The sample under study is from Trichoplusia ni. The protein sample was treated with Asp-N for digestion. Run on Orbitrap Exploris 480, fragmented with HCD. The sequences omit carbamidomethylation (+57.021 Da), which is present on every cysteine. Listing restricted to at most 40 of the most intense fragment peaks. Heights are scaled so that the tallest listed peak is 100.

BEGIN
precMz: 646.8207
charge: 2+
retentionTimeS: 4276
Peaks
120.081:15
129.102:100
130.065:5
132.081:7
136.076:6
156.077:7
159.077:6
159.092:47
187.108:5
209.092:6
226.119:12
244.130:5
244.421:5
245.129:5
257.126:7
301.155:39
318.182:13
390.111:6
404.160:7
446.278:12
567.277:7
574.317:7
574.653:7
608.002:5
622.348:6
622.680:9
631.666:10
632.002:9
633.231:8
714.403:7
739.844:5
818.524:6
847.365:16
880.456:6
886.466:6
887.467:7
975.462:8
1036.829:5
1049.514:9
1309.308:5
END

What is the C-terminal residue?
Leucine or isoleucine (L/I)

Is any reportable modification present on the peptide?
No, nothing to report.

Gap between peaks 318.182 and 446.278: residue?
Spacing 128.096 -> lysine (K), residue mass 128.095.

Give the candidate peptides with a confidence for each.
DKCNDTIKWL (98%)

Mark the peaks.
y2 (318.182); y3 (446.278); y8 (1049.514); b2 (244.130); b3 (404.160); b5 (633.231); b7 (847.365); b8 (975.462); b2-H2O (226.119); int. CND (390.111); imm W (159.092)

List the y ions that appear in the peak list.
y2, y3 and y8.

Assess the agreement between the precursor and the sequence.
The deviation from the calculated m/z of 646.8188 is +2.9 ppm.

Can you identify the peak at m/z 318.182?
m/z 318.182 is assigned as y2, that is, the last 2 residues (WL), charge 1+.